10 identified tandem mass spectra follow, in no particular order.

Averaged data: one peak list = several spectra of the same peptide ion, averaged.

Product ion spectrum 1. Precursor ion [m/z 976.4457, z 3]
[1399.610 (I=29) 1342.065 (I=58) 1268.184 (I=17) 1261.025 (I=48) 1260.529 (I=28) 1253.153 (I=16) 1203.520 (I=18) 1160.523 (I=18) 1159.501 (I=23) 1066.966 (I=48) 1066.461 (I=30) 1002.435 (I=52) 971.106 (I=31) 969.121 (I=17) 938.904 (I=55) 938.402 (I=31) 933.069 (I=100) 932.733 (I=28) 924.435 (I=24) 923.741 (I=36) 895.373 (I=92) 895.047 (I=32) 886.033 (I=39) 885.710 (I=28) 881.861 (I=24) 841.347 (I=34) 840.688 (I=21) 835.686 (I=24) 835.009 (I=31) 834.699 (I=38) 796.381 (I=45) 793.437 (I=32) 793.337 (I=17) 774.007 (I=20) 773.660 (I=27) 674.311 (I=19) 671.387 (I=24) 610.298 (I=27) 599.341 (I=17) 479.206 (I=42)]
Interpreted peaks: 610.298 = y_5 | 796.381 = y_6 | 924.435 = y_7 | 674.311 = b_6 | 881.861 = b_16++ | 938.402 = b_17++ | 1002.435 = b_18++ | 1066.461 = b_19++ | 1159.501 = b_20++ | 1260.529 = b_22++ | 1342.065 = b_23++ | 479.206 = int SDYI | 938.904 = b_17++ iso1 | 1066.966 = b_19++ iso1 | 1261.025 = b_22++ iso1
Match: KGEEVMPGESMDHTSFIQQWSDYII
Conf.: very likely
Other candidates: nothing close
Share of listed intensity explained: 41%

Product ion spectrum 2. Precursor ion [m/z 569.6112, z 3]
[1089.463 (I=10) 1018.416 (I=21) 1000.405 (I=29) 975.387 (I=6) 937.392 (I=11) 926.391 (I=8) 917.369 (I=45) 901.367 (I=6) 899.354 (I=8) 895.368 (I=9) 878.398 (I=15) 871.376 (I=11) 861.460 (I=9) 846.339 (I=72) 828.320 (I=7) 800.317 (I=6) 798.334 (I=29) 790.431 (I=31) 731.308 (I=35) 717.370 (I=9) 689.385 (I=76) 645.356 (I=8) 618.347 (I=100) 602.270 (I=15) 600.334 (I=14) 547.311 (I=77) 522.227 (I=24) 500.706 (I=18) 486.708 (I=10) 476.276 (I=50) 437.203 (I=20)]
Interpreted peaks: 476.276 = y_4 | 547.311 = y_5 | 618.347 = y_6 | 689.385 = y_7 | 790.431 = y_8 | 861.460 = y_9 | 602.270 = b_6 | 731.308 = b_7 | 846.339 = b_8 | 917.369 = b_9 | 1018.416 = b_10 | 1089.463 = b_11 | 600.334 = y_6-H2O | 828.320 = b_8-H2O | 899.354 = b_9-H2O | 1000.405 = b_10-H2O | 500.706 = b_10-H2O++
Match: KATADDEDATAAATTVR
Conf.: near certain
Other candidates: nothing close
Share of listed intensity explained: 78%

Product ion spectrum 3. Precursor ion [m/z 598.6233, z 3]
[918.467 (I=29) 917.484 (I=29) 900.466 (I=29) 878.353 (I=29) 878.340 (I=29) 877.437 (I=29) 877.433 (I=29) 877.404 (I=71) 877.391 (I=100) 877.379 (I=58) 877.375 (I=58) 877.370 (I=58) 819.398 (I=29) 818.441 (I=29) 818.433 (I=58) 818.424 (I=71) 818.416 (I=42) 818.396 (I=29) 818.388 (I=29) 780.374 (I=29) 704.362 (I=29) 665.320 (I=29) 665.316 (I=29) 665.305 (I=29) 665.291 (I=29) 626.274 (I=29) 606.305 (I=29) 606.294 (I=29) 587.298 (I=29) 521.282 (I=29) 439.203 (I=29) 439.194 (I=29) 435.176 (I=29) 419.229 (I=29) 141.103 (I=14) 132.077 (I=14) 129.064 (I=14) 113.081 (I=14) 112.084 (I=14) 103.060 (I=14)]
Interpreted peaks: 665.305 = y_7 | 877.391 = y_9 | 439.203 = y_9++ | 704.362 = b_6 | 818.396 = b_7 | 917.484 = b_8 | 587.298 = b_5-H2O | 900.466 = b_8-NH3
Match: KEPSYVNVPDSGASESK
Conf.: very likely
Other candidates: nothing close
Share of listed intensity explained: 22%

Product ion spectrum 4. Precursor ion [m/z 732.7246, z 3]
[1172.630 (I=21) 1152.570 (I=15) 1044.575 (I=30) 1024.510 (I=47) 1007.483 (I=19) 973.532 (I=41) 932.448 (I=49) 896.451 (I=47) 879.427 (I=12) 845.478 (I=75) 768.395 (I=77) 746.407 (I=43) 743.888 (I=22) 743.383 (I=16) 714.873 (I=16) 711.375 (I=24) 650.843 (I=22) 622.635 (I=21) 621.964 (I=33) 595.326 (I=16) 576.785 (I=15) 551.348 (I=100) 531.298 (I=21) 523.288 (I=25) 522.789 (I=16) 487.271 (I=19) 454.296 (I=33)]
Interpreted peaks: 454.296 = y_4 | 551.348 = y_5 | 711.375 = y_6 | 768.395 = y_7 | 896.451 = y_8 | 1024.510 = y_9 | 1152.570 = y_10 | 576.785 = y_10++ | 746.407 = b_7 | 845.478 = b_8 | 973.532 = b_9 | 487.271 = b_9++ | 1044.575 = b_10 | 522.789 = b_10++ | 1172.630 = b_11 | 650.843 = b_12++ | 714.873 = b_13++ | 743.383 = b_14++ | 879.427 = y_8-NH3 | 1007.483 = y_9-NH3 | 743.888 = b_14++ iso1
Match: LAIHPDVVQAQQQGC(cam)PPPLK
Conf.: near certain
Other candidates: nothing close
Share of listed intensity explained: 81%

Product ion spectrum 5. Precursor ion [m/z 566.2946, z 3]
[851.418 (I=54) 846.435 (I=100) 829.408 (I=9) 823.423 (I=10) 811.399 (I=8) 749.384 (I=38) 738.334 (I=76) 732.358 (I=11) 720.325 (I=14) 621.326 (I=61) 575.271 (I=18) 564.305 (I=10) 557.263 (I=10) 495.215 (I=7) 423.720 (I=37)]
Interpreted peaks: 564.305 = y_4 | 621.326 = y_5 | 749.384 = y_6 | 846.435 = y_7 | 423.720 = y_7++ | 575.271 = b_5 | 738.334 = b_6 | 851.418 = b_7 | 732.358 = y_6-NH3 | 829.408 = y_7-NH3 | 557.263 = b_5-H2O | 720.325 = b_6-H2O | 823.423 = a_7 | 495.215 = int PFSY
Match: KDPFSYLPQGFLER
Conf.: very likely
Other candidates: nothing close
Share of listed intensity explained: 98%

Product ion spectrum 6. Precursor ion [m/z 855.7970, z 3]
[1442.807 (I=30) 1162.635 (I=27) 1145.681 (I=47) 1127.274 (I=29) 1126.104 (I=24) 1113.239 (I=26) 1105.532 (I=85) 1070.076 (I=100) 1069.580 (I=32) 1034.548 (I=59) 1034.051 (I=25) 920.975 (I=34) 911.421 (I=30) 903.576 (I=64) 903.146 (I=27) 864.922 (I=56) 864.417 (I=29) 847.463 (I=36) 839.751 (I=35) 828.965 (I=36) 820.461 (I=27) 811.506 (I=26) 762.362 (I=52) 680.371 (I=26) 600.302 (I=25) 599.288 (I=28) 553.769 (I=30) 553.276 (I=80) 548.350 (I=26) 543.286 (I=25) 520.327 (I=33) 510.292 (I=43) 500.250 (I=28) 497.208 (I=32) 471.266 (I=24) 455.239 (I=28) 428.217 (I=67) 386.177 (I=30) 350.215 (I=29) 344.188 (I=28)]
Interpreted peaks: 599.288 = y_4 | 762.362 = y_5 | 455.239 = y_6++ | 1105.532 = y_8 | 553.276 = y_8++ | 864.417 = y_14++ | 920.975 = y_15++ | 1034.051 = y_17++ | 1069.580 = y_18++ | 1126.104 = y_19++ | 428.217 = b_4 | 1145.681 = b_11 | 828.965 = b_16++ | 1442.807 = b_14-H2O | 344.188 = int PVF | 350.215 = int LHV | 497.208 = int FYW | 553.769 = y_8++ iso1 | 864.922 = y_14++ iso1 | 1034.548 = y_17++ iso1
Match: GWALALLLHVAVSEPVFYWTHR
Conf.: very likely
Other candidates: nothing close
Share of listed intensity explained: 55%

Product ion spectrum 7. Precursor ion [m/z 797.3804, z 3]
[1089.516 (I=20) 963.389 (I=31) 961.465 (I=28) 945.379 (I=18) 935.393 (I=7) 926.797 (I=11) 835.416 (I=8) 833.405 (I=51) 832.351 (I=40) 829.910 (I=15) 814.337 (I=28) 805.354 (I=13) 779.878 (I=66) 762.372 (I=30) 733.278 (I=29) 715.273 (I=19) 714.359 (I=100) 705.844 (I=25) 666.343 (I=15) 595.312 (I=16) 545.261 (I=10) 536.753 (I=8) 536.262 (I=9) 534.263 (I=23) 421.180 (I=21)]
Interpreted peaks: 421.180 = y_3 | 534.263 = y_4 | 762.372 = y_6 | 833.405 = y_7 | 961.465 = y_8 | 1089.516 = y_9 | 545.261 = y_9++ | 714.359 = y_12++ | 779.878 = y_13++ | 733.278 = b_6 | 832.351 = b_7 | 963.389 = b_8 | 536.262 = y_9-H2O++ | 536.753 = y_9-NH3++ | 705.844 = y_12-NH3++ | 715.273 = b_6-H2O | 814.337 = b_7-H2O | 945.379 = b_8-H2O | 935.393 = a_8 | 595.312 = int PLQQQ | 666.343 = int PLQQQA
Match: GTWDSWVMPLQQQADIIC(cam)NK
Conf.: very likely
Other candidates: nothing close
Share of listed intensity explained: 93%

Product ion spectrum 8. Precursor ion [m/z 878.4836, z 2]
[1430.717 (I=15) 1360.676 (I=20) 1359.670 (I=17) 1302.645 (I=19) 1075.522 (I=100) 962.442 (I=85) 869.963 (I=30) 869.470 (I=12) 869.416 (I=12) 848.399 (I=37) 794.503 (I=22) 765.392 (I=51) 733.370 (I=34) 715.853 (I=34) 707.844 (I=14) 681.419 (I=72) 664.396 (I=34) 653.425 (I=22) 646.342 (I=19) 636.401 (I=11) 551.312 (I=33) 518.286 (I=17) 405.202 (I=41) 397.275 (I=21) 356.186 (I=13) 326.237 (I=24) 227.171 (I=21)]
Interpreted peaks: 405.202 = y_3 | 518.286 = y_4 | 646.342 = y_5 | 733.370 = y_6 | 848.399 = y_7 | 962.442 = y_8 | 1075.522 = y_9 | 1302.645 = y_11 | 1359.670 = y_12 | 1430.717 = y_13 | 715.853 = y_13++ | 765.392 = y_14++ | 227.171 = b_2 | 326.237 = b_3 | 397.275 = b_4 | 681.419 = b_7 | 794.503 = b_8 | 551.312 = b_6-NH3 | 664.396 = b_7-NH3 | 653.425 = a_7 | 869.470 = prec-H2O++ | 869.963 = prec-NH3++ | 356.186 = int AGNI | 1360.676 = y_12 iso1
Match: ILVAGNILNDSQITER
Conf.: near certain
Other candidates: nothing close
Share of listed intensity explained: 96%

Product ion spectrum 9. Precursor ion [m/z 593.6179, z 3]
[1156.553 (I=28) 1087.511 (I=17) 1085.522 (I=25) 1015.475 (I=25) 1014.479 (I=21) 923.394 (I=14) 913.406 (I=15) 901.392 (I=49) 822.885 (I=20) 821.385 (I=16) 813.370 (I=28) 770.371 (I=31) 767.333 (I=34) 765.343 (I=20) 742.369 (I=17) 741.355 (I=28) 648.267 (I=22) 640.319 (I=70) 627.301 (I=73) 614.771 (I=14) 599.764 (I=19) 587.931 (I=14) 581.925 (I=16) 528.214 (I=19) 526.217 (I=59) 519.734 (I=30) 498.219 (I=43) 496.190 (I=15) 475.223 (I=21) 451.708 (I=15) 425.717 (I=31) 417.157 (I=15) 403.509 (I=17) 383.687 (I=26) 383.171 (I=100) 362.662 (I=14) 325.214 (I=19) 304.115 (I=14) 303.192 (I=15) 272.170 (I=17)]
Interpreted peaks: 303.192 = y_3 | 640.319 = y_6 | 741.355 = y_7 | 901.392 = y_8 | 1014.479 = y_9 | 1085.522 = y_10 | 1156.553 = y_11 | 627.301 = y_12++ | 821.385 = y_15++ | 526.217 = b_4 | 765.343 = b_7 | 383.171 = b_7++ | 519.734 = b_9++ | 767.333 = b_14++ | 648.267 = b_12-H2O++ | 498.219 = a_4 | 587.931 = prec-NH3+++ | 742.369 = y_7 iso1 | 1015.475 = y_9 iso1
Match: HHNHPAALC(cam)TSSYGVK
Conf.: near certain
Other candidates: nothing close
Share of listed intensity explained: 63%

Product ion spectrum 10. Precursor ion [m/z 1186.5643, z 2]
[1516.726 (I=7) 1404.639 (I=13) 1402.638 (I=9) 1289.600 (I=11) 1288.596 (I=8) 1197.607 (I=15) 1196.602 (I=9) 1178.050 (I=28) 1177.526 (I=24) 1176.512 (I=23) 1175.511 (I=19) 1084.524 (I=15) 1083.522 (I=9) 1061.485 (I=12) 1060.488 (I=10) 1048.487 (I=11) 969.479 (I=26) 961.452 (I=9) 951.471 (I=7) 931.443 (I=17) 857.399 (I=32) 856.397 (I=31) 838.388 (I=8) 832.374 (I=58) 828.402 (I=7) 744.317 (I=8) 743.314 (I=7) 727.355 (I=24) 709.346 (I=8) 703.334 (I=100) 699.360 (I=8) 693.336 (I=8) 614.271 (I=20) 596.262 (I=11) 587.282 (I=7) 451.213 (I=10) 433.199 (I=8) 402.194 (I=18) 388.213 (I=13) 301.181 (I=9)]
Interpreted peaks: 301.181 = y_3 | 388.213 = y_4 | 703.334 = y_7 | 832.374 = y_8 | 931.443 = y_9 | 1060.488 = y_10 | 1175.511 = y_11 | 1288.596 = y_12 | 1516.726 = y_14 | 961.452 = y_17++ | 1048.487 = y_19++ | 451.213 = b_4 | 614.271 = b_5 | 727.355 = b_6 | 856.397 = b_7 | 969.479 = b_8 | 1084.524 = b_9 | 1197.607 = b_10 | 433.199 = b_4-H2O | 596.262 = b_5-H2O | 709.346 = b_6-H2O | 838.388 = b_7-H2O | 951.471 = b_8-H2O | 699.360 = a_6 | 828.402 = a_7 | 1177.526 = prec-H2O++ | 1178.050 = prec-NH3++ | 857.399 = b_7 iso1 | 1061.485 = y_10 iso1 | 1176.512 = y_11 iso1 | 1289.600 = y_12 iso1
Match: IYSSYLELN(deam)LDEVEPSMSGPK
Conf.: near certain
Other candidates: nothing close
Share of listed intensity explained: 87%

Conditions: Material from Zea mays was analysed. Fragmentation mode: CID.